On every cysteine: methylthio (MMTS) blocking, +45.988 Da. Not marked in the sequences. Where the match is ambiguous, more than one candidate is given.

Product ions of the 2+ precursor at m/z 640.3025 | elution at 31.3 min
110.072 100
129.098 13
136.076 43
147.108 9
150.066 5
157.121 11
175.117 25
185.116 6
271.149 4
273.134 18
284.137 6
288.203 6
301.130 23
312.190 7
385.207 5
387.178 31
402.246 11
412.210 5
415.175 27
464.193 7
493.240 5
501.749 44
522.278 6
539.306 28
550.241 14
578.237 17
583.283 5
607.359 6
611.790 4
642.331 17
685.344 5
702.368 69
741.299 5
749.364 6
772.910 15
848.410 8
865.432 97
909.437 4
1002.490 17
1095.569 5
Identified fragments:
175.117: y(1)
288.203: y(2)
402.246: y(3)
539.306: y(4)
702.368: y(5)
865.432: y(6)
1002.490: y(7)
501.749: y(7)^2
583.283: y(8)^2
611.790: y(9)^2
415.175: b(4)
578.237: b(5)
741.299: b(6)
522.278: y(4)-NH3
685.344: y(5)-NH3
848.410: y(6)-NH3
493.240: y(7)-NH3^2
387.178: a(4)
550.241: a(5)
273.134: int. YH-CO
301.130: int. YH
464.193: int. YHY
110.072: H immonium
136.076: Y immonium
Best match: GGYHYYHNLR
Confidence in the match: 99%
Calculated mass: 1278.5894 Da
Error: +0.8 ppm
Bonds covered: 9 of 9
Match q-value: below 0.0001
Species: Gallus gallus
Residues the ladder does not order: none

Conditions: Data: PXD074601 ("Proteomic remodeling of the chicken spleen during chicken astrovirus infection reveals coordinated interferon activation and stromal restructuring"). Biological source: Gallus gallus. Sample conditions: strain: specific-pathogen-free White Leghorn; material: spleen; time: 4 days post-infection. Protein digestion was performed with trypsin. Tandem mass spectra were obtained on Q Exactive.